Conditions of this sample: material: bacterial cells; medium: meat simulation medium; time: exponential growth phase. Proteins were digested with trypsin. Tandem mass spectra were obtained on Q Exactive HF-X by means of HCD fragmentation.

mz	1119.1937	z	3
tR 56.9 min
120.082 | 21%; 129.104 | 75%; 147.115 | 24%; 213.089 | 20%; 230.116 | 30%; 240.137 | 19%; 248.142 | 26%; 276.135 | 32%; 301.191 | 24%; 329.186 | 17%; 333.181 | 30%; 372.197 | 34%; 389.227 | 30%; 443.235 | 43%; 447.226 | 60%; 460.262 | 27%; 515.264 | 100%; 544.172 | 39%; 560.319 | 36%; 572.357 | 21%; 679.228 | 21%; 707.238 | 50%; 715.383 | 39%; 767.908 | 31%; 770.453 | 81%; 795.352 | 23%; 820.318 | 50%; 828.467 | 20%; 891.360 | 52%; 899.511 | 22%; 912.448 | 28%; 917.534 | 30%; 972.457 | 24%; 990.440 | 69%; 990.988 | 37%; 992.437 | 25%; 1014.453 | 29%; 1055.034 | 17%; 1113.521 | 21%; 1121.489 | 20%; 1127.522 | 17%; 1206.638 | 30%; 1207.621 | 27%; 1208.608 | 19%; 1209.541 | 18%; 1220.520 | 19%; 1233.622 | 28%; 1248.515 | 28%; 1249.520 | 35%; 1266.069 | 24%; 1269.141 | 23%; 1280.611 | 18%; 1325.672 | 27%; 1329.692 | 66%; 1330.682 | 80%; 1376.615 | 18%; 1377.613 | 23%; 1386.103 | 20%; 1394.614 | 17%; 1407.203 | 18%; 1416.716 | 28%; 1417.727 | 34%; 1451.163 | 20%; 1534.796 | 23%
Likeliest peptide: C[Carbamidomethyl]MDHYLAVEEKPDFGFSPDAEFPIINGEK - high, 90%
Mods: carbamidomethylation on C1; Theoretical neutral mass: 3354.5213 Da; Precursor error: +11.3 ppm; Explained intensity: 41%; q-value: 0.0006; Protein: Dipeptidase PepV (pepV, A0AAW9K5N3); Taxon: Carnobacterium maltaromaticum; Order taken from the database: C1-H4, P12-F16, P18-F22, P23-I25, G27-E28
Labelled peaks:
ion	m/z
y7	770.453
y1-H2O	129.104
b8	990.440
y12	1329.692
y4	447.226
b7	891.360
b5	707.238
b6	820.318
b4	544.172
b10 13C	1249.520
y13 13C	1417.727
y3	333.181
b10	1248.515
y13	1416.716
y1	147.115
b11 13C	1377.613
y8-H2O	899.511
precursor-NH3+++	1113.521
imm. F	120.082
a10	1220.520
b11	1376.615